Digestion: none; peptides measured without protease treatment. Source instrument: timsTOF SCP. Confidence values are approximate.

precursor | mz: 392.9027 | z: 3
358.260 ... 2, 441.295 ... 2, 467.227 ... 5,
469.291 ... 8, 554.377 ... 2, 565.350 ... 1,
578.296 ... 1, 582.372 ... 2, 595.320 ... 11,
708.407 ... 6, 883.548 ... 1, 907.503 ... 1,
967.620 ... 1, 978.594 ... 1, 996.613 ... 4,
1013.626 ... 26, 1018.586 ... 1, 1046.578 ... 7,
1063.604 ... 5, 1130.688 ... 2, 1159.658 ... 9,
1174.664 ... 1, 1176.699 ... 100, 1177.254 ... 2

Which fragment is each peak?
* 1176.699 = prec
* 595.320 = y4
* 469.291 = b4
* 1046.578 = y8-NH3
* 708.407 = y5
* 467.227 = y3
* 1063.604 = y8
* 582.372 = b5
* 441.295 = a4
* 554.377 = a5
* 978.594 = b8-NH3
* 907.503 = y7
* 578.296 = y4-NH3
* 565.350 = b5-NH3

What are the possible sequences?
IRAQLKREY, probability 99%

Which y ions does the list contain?
y3, y4, y5, y7 and y8.

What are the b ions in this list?
b4 and b5.

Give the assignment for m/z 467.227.
Peak at m/z 467.227, assigned y3: the last 3 residues (REY), charge 1+.